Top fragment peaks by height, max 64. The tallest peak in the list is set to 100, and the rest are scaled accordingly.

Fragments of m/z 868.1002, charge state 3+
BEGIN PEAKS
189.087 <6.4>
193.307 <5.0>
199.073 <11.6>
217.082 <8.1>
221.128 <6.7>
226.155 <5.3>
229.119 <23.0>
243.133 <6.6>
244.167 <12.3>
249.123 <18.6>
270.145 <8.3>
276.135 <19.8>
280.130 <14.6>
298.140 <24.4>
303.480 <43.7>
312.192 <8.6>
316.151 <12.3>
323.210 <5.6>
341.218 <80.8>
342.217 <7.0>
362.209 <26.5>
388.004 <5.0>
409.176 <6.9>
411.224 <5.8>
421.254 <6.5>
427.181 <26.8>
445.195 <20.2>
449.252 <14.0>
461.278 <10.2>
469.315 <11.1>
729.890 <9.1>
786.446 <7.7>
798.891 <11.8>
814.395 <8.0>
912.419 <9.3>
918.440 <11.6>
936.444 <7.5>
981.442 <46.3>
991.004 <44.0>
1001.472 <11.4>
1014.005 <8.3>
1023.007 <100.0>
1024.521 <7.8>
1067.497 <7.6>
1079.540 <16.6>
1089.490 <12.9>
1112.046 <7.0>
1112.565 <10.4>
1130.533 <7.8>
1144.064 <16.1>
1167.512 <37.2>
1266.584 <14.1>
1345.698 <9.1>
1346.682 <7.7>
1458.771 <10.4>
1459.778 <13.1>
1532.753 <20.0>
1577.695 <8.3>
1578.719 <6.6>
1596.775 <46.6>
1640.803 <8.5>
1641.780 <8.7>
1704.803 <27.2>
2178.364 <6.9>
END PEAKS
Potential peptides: {"ESVELPLTHPEYYEEM[Oxidation]GIKPPK": "probable"}
Elemental formula: C118H180N26O38S | Monoisotopic mass: 2601.2673 Da | Precursor error: +4.4 ppm | Explained intensity: 51% | Bond coverage: 9 of 21 | Protein match: 26S proteasome regulatory subunit 4 (Rpt2, P48601) | Position in protein: 198-219 | Protein's organism: Drosophila melanogaster | Order taken from the database: E1-S2, P6-H9, P10-E15, M16-I18, P21-K22
Fragment matches: 189.087 = a2+, 199.073 = b2-H2O+, 217.082 = b2+, 226.155 = y2-H2O+, 229.119 = int(VE), 243.133 = int(EL), 244.167 = y2+, 298.140 = b3-H2O+, 312.192 = int(PLT), 316.151 = b3+, 323.210 = y3-H2O+, 341.218 = y3+, 427.181 = b4-H2O+, 445.195 = b4+, 449.252 = y8-H2O++, 469.315 = y4+, 786.446 = y7+, 798.891 = y13++, 991.004 = y17-CH4SO++, 1014.005 = y17-H2O++, 1023.007 = y17++, 1067.497 = b18++, 1079.540 = y18++, 1144.064 = y19++, 1596.775 = y13+

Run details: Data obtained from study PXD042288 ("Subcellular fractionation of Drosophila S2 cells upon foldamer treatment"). The sample material stems from Drosophila melanogaster. Cells were separated with a subcellular protein fractionation kit with an adapted MNase step, then digested by iST with SP3. Peptides were run on nanoLC C18 with a 50-min gradient and DDA on a Q Exactive HF or Orbitrap Exploris 480. Sample details: material: cultured cells; medium: Schneider's Drosophila medium; time: 48 h. Proteins were subjected to digestion with trypsin. Peptides were fragmented with HCD and the spectra were recorded on Q Exactive HF.